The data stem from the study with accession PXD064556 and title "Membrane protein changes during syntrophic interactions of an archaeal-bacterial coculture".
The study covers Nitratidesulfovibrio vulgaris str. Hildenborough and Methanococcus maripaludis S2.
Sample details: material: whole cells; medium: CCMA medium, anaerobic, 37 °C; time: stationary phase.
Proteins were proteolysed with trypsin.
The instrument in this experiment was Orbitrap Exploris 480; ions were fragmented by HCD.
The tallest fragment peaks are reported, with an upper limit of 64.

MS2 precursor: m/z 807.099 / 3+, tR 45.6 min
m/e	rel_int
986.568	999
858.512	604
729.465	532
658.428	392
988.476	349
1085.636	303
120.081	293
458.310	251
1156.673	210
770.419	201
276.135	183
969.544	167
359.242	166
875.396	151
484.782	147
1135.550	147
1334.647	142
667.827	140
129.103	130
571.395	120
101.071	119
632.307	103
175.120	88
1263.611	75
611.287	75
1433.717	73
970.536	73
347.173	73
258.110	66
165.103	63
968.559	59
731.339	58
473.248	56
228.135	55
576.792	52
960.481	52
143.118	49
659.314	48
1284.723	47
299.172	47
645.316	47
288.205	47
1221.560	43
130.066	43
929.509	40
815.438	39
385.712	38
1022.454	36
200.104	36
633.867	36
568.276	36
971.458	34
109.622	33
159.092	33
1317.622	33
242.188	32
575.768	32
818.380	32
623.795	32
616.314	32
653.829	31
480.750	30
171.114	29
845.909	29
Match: IKENMDSGIFQAVQEASIVALR (high, 98%)
PTMs: none
Elemental formula: C105H175N29O34S
Intensity explained: 86%
Backbone bonds with an ion: 18 of 21
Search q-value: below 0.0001
Protein match: LL-diaminopimelate aminotransferase (dapL, Q72BI1)
Location: 267-288
Measured neutral mass: 2418.275 Da
Peak labels:
175.120: y1
288.205: y2
359.242: y3
458.310: y4
571.395: y5
658.428: y6
729.465: y7
858.512: y8
986.568: y9
1085.636: y10
1156.673: y11
1284.723: y12
242.188: b2
616.314: b5
731.339: b6
818.380: b7
875.396: b8
988.476: b9
1135.550: b10
568.276: b10(2+)
1263.611: b11
632.307: b11(2+)
1334.647: b12
667.827: b12(2+)
1433.717: b13
845.909: b15(2+)
968.559: y9-H2O
969.544: y9-NH3
484.782: y9-H2O(2+)
633.867: y12-H2O(2+)
971.458: b9-NH3
623.795: b11-NH3(2+)
1317.622: b12-NH3
659.314: b12-NH3(2+)
960.481: a9
143.118: internal GI-CO
171.114: internal GI
200.104: internal QA
228.135: internal VQ
258.110: internal QE
276.135: internal FQ
299.172: internal QAV
347.173: internal FQA
101.071: imm Q
120.081: imm F